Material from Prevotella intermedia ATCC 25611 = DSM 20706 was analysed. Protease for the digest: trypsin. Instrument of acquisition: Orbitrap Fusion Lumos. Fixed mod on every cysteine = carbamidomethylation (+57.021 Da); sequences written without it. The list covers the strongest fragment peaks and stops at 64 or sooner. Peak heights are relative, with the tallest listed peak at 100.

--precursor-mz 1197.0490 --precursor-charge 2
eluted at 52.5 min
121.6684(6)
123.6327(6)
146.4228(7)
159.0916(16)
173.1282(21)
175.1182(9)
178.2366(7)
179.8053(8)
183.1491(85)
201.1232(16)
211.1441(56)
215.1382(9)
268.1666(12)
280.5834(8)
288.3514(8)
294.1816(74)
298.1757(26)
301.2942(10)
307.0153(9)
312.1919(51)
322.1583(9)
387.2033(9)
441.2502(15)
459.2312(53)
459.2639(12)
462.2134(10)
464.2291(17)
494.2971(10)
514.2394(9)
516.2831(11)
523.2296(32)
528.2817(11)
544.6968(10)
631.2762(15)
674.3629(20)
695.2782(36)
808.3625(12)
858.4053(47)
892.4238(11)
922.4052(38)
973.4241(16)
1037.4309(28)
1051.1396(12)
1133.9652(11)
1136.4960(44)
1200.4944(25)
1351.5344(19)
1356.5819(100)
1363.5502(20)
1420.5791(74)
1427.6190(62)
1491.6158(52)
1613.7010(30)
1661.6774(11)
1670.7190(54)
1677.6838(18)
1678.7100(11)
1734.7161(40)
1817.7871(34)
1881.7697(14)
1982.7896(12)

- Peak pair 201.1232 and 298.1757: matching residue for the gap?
  That is a gap of 97.0525, so it matches proline (P) (residue mass 97.0528).

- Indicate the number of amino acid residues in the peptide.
  A total of 21 residues.

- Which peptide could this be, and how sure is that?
  SLPITFGWAGYYDNIGDM(+15.99)SNR
Posterior probability: 99%

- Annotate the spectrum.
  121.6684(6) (unassigned)
123.6327(6) (unassigned)
146.4228(7) (unassigned)
159.0916(16) (imm W)
173.1282(21) (a2)
175.1182(9) (y1)
178.2366(7) (unassigned)
179.8053(8) (unassigned)
183.1491(85) (unassigned)
201.1232(16) (b2)
211.1441(56) (unassigned)
215.1382(9) (unassigned)
268.1666(12) (unassigned)
280.5834(8) (unassigned)
288.3514(8) (unassigned)
294.1816(74) (PIT-H2O internal)
298.1757(26) (b3)
301.2942(10) (unassigned)
307.0153(9) (unassigned)
312.1919(51) (PIT internal)
322.1583(9) (unassigned)
387.2033(9) (unassigned)
441.2502(15) (unassigned)
459.2312(53) (y4-CH4SO)
459.2639(12) (unassigned)
462.2134(10) (FGWA internal)
464.2291(17) (unassigned)
494.2971(10) (b5-H2O)
514.2394(9) (unassigned)
516.2831(11) (PITFG internal)
523.2296(32) (y4)
528.2817(11) (unassigned)
544.6968(10) (unassigned)
631.2762(15) (y6-CH4SO)
674.3629(20) (unassigned)
695.2782(36) (y6)
808.3625(12) (y7)
858.4053(47) (y8-CH4SO)
892.4238(11) (unassigned)
922.4052(38) (y8)
973.4241(16) (unassigned)
1037.4309(28) (y9)
1051.1396(12) (unassigned)
1133.9652(11) (unassigned)
1136.4960(44) (y10-CH4SO)
1200.4944(25) (y10)
1351.5344(19) (unassigned)
1356.5819(100) (y12-CH4SO)
1363.5502(20) (y11)
1420.5791(74) (y12)
1427.6190(62) (y13-CH4SO)
1491.6158(52) (y13)
1613.7010(30) (y14-CH4SO)
1661.6774(11) (unassigned)
1670.7190(54) (y15-CH4SO)
1677.6838(18) (y14)
1678.7100(11) (unassigned)
1734.7161(40) (y15)
1817.7871(34) (y16-CH4SO)
1881.7697(14) (y16)
1982.7896(12) (unassigned)

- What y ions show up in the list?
  y1, y4, y6, y7, y8, y9, y10, y11, y12, y13, y14, y15 and y16.

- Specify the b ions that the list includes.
  b2 and b3.

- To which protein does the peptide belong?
  SusC/RagA family protein (CTM46_02920, A0A2D3LIW4), residues 774 to 794; the same sequence is also encoded elsewhere (other genes: 3).

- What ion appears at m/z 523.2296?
  m/z 523.2296 is assigned as y4, that is, the last 4 residues (MSNR), charge 1+.